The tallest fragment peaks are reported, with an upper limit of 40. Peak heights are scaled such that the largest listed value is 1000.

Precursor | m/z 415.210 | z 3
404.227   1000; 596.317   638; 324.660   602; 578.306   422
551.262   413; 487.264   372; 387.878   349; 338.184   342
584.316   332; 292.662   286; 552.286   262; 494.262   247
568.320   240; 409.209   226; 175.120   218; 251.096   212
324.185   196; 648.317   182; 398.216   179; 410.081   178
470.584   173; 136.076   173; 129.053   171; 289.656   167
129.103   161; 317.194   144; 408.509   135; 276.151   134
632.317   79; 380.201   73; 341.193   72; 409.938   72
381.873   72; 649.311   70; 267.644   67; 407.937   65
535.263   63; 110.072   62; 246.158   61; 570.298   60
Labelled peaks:
175.120 → y_1
246.158 → y_2
289.656 → b_6-H2O^2
292.662 → y_6-CH4SO^2
317.194 → y_3
324.660 → y_6^2
338.184 → b_7-H2O^2
341.193 → b_3
398.216 → b_4
404.227 → y_4
409.209 → precursor-H2O^3
487.264 → y_5-CH4SO
535.263 → b_11^2
551.262 → y_5
568.320 → a_6
578.306 → b_6-H2O
584.316 → y_6-CH4SO
596.317 → b_6
648.317 → y_6
First choice: SPRGPTPM[Oxidation]SAAR (0.90)
Modifications: oxidation on M8; Explained intensity: 66%; Protein match: Photoreceptor-specific nuclear receptor (NR2E3, Q9Y5X4); Protein positions: 156-167; Measured neutral mass: 1242.608 Da; Residues the ladder does not order: S1-R3, P5-T6

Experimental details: The sample was taken from Homo sapiens. Proteins were cut into peptides with trypsin. Precursors were fragmented using HCD.